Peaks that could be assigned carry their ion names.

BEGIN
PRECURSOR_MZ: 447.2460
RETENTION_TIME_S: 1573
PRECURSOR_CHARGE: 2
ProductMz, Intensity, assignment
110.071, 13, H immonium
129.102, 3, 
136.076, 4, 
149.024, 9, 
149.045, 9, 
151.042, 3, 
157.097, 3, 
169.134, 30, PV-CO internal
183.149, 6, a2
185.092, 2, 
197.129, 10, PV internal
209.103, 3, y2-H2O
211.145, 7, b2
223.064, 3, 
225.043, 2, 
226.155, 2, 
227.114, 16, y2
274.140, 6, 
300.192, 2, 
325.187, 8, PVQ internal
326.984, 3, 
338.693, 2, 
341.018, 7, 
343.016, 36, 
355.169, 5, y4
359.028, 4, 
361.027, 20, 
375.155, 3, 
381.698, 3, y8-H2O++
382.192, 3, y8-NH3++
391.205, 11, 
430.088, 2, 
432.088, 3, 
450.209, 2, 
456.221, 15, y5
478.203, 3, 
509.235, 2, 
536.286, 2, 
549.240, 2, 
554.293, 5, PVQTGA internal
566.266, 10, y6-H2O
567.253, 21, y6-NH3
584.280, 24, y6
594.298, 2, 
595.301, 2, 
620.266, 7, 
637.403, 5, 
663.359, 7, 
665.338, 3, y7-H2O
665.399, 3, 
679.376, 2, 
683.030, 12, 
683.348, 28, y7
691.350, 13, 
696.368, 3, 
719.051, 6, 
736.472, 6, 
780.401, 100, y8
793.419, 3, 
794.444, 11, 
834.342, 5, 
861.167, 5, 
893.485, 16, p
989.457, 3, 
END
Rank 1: IPVQTGAHA [99%]
Monoisotopic mass: 892.4767 Da
Cleavages seen: 6 of 8
From protein: ATP-dependent RNA helicase DHX29 (DHX29, Q7Z478)
Species: Homo sapiens
Neutral mass: 892.477 Da
Stretches of unproven order: G6-A7, H8-A9

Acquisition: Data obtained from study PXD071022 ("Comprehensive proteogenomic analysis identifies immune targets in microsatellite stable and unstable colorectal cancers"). Species: Homo sapiens. Experimental condition: material: primary tumor tissue (large intestine); clinical group: mucinous adenocarcinoma; extract: HLA class I peptides (W6/32 immunoprecipitation). The spectra come from peptides that were not subjected to protease digestion. Tandem mass spectra were obtained on Orbitrap Ascend.